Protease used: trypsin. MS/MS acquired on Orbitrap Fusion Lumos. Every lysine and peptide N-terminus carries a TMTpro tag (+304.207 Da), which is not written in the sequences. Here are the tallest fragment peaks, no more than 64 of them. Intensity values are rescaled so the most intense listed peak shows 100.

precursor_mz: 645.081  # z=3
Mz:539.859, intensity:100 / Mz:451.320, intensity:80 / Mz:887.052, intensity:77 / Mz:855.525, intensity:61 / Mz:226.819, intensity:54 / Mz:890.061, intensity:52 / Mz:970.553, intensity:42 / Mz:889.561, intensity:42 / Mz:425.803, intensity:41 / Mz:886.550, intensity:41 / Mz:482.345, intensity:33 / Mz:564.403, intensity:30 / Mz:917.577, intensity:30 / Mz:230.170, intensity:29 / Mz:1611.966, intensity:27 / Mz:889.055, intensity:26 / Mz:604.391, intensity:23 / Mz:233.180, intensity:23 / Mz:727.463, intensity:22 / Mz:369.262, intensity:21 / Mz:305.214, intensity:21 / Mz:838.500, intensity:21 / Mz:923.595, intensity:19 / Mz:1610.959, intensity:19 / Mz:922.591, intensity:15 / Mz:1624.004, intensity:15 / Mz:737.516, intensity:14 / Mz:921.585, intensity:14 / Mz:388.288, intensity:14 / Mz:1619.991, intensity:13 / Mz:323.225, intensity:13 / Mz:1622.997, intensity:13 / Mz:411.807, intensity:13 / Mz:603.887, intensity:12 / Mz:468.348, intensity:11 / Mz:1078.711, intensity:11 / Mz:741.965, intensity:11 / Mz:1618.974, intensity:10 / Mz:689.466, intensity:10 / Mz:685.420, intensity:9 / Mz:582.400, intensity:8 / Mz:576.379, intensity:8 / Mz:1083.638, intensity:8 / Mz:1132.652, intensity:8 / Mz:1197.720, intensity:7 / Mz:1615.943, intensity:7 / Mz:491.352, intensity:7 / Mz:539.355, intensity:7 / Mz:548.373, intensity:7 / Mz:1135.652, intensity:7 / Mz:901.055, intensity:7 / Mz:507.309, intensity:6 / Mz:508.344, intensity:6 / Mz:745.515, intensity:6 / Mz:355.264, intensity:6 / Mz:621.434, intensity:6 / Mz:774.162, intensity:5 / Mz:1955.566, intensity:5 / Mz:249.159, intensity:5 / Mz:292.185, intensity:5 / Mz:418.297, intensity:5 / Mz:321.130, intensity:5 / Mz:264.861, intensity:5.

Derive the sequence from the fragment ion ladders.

The precursor sits at m/z 645.081 with charge 3+, so the neutral mass is 1932.221 Da.

y-ion ladder, read starting at the C-terminus, from H2O plus a proton (19.018):
y1 451.320: +432.302 = K(+304.21)
y2 564.403: +113.083 = L/I
y3 727.463: +163.060 = Y
y4 855.525: +128.062 = Q
y5 970.553: +115.028 = a mass that would fit D
y6 1083.638: +113.085 = L/I
Whole peptide (MH+) minus the last y ion: 849.59 = possibly K(+304.21) + L/I, after taking off the terminal +304.21

Reading the b ions from the N-terminus, with a proton (1.007) as the start:
b1 737.516: +736.509 = K(+304.21) with the terminal +304.21
b ion 1078.711: +341.195 = a stretch of undetermined residues

From b 737.516, y 1083.638 and the neutral mass: 113.08 = L/I

These singly charged ions give only part of the sequence: KLL[115.028]QYLK. L = Leu or Ile.

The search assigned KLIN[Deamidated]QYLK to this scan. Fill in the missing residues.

Gap 115.028 -> N[Deamidated] (115.027)
The peptide's calculated mass is 1932.223 Da.

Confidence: 99%
Fragment matches: 305.214 -> intact tag, 369.262 -> b1++, 425.803 -> b2++, 451.320 -> y1, 482.345 -> b3++, 539.859 -> b4++, 564.403 -> y2, 603.887 -> b5++, 685.420 -> b6++, 727.463 -> y3, 737.516 -> b1, 741.965 -> b7++, 838.500 -> y4-NH3, 855.525 -> y4, 970.553 -> y5, 1078.711 -> b4, 1083.638 -> y6